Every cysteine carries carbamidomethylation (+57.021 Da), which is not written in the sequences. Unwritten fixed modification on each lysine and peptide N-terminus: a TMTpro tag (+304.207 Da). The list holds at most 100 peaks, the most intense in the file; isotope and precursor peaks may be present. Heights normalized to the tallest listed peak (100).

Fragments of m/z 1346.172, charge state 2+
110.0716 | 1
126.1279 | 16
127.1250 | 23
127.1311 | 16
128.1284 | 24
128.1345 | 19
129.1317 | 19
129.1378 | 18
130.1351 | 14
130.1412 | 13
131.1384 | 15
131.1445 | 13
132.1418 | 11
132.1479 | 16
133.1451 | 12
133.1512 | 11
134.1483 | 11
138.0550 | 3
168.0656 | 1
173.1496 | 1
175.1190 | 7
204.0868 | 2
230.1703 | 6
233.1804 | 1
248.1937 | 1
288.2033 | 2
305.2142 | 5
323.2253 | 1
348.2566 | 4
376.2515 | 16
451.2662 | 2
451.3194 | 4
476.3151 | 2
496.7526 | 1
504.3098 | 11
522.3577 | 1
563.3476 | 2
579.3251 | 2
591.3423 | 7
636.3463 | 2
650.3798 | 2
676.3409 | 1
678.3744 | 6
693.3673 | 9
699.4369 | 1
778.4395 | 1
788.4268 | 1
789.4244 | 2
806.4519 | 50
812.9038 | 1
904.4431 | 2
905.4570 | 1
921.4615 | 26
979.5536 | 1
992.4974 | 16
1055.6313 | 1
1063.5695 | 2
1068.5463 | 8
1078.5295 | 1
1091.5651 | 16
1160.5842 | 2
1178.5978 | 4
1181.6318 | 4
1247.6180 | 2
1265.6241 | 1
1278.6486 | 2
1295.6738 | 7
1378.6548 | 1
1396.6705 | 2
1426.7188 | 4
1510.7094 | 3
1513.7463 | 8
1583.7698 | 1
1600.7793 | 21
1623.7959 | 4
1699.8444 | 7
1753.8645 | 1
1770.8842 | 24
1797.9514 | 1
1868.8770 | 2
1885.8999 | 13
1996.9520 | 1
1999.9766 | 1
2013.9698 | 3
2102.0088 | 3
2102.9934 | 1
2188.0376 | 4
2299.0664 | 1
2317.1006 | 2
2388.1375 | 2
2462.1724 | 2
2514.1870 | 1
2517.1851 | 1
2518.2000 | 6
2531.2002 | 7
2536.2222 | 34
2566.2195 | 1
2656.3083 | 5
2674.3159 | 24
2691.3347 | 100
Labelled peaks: 175.1190 y1, 288.2033 y2, 451.2662 y3, 579.3251 y4, 636.3463 y5, 693.3673 y6, 1068.5463 y9, 1181.6318 y10, 1295.6738 y11, 1426.7188 y12, 1513.7463 y13, 1600.7793 y14, 1699.8444 y15, 2013.9698 y18, 2188.0376 y20, 376.2515 b1, 504.3098 b2, 591.3423 b3, 678.3744 b4, 921.4615 b6, 992.4974 b7, 1091.5651 b8, 1178.5978 b9, 1265.6241 b10, 1396.6705 b11, 1510.7094 b12, 1623.7959 b13, 1885.8999 b15, 676.3409 y6-NH3, 1278.6486 y11-NH3, 1996.9520 y18-NH3, 2299.0664 y21-NH3, 788.4268 b5-H2O, 1160.5842 b9-H2O, 1247.6180 b10-H2O, 1378.6548 b11-H2O, 1868.8770 b15-NH3, 348.2566 a1, 476.3151 a2, 563.3476 a3, 650.3798 a4, 1063.5695 a8, 2691.3347 prec, 305.2142 cleaved tag, 126.1279 reporter, 127.1250 reporter, 127.1311 reporter, 128.1284 reporter, 128.1345 reporter, 129.1317 reporter, 129.1378 reporter, 130.1351 reporter, 130.1412 reporter, 131.1384 reporter, 131.1445 reporter, 132.1418 reporter, 132.1479 reporter, 133.1451 reporter, 133.1512 reporter, 134.1483 reporter
Shortlist:
  AQSSQDAVSSMNLFDLGGQYLR (near certain)
PTMs: only the fixed ones
Chemical formula: C109[13C]7H184N30[15N]2O39S
Calculated mass: 2690.3295 Da
Matched intensity: 75%
Bond coverage: 19 of 21
Precursor neutral mass: 2690.329 Da

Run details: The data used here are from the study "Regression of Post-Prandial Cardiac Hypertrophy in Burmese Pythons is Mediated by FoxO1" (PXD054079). Derived from Python bivittatus. The sample was digested using trypsin. Which instrument? Q Exactive HF-X. Fragment m/z values are singly charged equivalents where a charge could be assigned, and as recorded otherwise.